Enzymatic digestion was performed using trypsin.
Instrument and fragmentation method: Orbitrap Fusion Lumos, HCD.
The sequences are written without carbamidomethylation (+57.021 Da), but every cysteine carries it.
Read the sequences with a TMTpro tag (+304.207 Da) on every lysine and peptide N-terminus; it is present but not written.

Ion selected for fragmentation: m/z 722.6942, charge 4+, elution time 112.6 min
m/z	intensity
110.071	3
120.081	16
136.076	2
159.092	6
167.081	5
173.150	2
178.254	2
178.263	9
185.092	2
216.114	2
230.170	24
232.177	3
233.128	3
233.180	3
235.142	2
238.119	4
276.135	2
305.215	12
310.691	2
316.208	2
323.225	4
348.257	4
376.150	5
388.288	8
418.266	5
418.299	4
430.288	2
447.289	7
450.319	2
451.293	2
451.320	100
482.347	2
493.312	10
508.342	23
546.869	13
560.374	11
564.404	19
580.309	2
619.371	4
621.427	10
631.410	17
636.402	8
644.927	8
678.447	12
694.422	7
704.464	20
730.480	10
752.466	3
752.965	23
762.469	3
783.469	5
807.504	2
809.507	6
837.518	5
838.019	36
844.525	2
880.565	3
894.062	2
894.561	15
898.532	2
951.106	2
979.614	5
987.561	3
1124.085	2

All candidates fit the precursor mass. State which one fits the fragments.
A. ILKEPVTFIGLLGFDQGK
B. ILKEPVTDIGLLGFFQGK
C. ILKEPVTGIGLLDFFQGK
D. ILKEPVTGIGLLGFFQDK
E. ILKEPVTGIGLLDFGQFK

B

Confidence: 99%
Marked peaks: y1 451.320 | y2 508.342 | y3 636.402 | y4 783.469 | y6 987.561 | b1 418.299 | b3 2+ 482.347 | b4 2+ 546.869 | b6 2+ 644.927 | b8 2+ 752.965 | b9 2+ 809.507 | b10 2+ 838.019 | b11 2+ 894.561 | b12 2+ 951.106 | b13 2+ 979.614 | y3-NH3 619.371 | internal FQ 276.135 | F immonium 120.081 | tag ion 305.215
Probably co-isolated: AAIAVPSAPYDITCLESFRDSMVLGWK (5+), giving b2 447.289 | b3 560.374 | b4 631.410 | y3 694.422 | b5 730.480 | y4 807.504